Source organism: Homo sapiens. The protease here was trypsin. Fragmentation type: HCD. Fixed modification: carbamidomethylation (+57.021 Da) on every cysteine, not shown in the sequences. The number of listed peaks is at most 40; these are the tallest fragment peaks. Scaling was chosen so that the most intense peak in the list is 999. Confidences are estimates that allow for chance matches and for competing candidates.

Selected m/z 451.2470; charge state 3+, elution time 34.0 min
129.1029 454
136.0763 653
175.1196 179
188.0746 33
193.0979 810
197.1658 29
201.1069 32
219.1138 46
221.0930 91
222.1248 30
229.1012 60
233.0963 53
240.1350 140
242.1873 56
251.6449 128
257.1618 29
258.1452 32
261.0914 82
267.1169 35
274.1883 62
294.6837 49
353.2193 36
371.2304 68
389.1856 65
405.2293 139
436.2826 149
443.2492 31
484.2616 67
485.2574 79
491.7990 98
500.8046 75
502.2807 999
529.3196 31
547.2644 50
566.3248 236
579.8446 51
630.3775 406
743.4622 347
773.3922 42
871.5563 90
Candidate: GYMEKIKPMVR
Probability: 99%
Modified residues: none
Chemical formula: C60H102N16O15S2
Theoretical neutral mass: 1350.7152 Da
Matched intensity: 85%
Backbone bonds with an ion: 9 of 10
Source protein: Adenylosuccinate synthetase isozyme 2 (ADSS2, P30520)
Protein positions: 222-232
Taxon: Homo sapiens
Observed mass: 1350.719 Da
Residues the ladder does not order: G1-Y2
Ions assigned:
129.1029 454 ?
136.0763 653 imm Y
175.1196 179 y1
188.0746 33 ?
193.0979 810 a2
197.1658 29 ?
201.1069 32 internal-PM-CO
219.1138 46 ?
221.0930 91 b2
222.1248 30 ?
229.1012 60 internal-PM
233.0963 53 internal-ME-CO
240.1350 140 internal-EK-H2O
242.1873 56 internal-KI
251.6449 128 y4^2
257.1618 29 y2-NH3
258.1452 32 internal-EK
261.0914 82 internal-ME
267.1169 35 ?
274.1883 62 y2
294.6837 49 ?
353.2193 36 internal-EKI-H2O
371.2304 68 internal-EKI
389.1856 65 internal-MEK
405.2293 139 y3
436.2826 149 y7^2
443.2492 31 ?
484.2616 67 ?
485.2574 79 y4-NH3
491.7990 98 y8-H2O^2
500.8046 75 y8^2
502.2807 999 y4
529.3196 31 ?
547.2644 50 ?
566.3248 236 y9^2
579.8446 51 ?
630.3775 406 y5
743.4622 347 y6
773.3922 42 ?
871.5563 90 y7